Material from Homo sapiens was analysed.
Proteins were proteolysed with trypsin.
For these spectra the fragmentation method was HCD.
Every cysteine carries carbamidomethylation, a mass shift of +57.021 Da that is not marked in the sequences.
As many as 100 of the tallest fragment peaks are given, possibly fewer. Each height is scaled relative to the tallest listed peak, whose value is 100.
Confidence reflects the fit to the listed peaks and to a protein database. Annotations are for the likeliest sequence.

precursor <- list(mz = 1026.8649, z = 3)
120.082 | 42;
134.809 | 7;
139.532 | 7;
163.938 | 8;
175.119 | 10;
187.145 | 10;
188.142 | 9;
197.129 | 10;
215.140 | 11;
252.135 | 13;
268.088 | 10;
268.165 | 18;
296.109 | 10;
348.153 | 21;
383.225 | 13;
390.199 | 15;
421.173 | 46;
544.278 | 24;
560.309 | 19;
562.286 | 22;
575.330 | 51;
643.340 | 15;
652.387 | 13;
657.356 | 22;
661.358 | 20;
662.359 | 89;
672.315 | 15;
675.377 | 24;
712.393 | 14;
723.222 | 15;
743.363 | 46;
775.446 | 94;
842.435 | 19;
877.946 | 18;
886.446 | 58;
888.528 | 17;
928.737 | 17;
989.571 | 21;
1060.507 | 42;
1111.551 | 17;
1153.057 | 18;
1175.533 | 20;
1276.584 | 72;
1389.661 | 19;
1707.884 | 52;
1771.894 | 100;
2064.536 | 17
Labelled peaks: y1 +R at 175.119, y6 at 672.315, y7 +A at 743.363, y8 +V at 842.435, y10 +SM at 1060.507, y11 +D at 1175.533, y12 +T at 1276.584, y13 +I at 1389.661, y17 at 1771.894, y17(2+) at 886.446, y21(2+) at 1153.057, b2 +LT at 215.140, b5 +AFE at 562.286, b6 +L at 675.377, y17-64 at 1707.884, y17-17(2+) at 877.946, b2-18 at 197.129, b3-18 at 268.165, b5-18 at 544.278, b6-18 at 657.356, a2 at 187.145, int YEQ at 421.173, Imm-F at 120.082
Proposed peptides:
- LTAFELVYEQIPATLITDSMVAAAM[+15.9949]AHR [90%]
Chemical formula: C137H220N34O42S2; Matched intensity: 57%; Backbone bonds with an ion: 13 of 27; Protein: Methylthioribose-1-phosphate isomerase (MRI1, Q9BV20); Protein positions: 211-238; Protein's organism: Homo sapiens; Neutral mass: 3077.573 Da; Residues whose order the peaks leave open: L1-T2, A3-E5, Y8-I11, P12-L15, S19-M20, A23-H27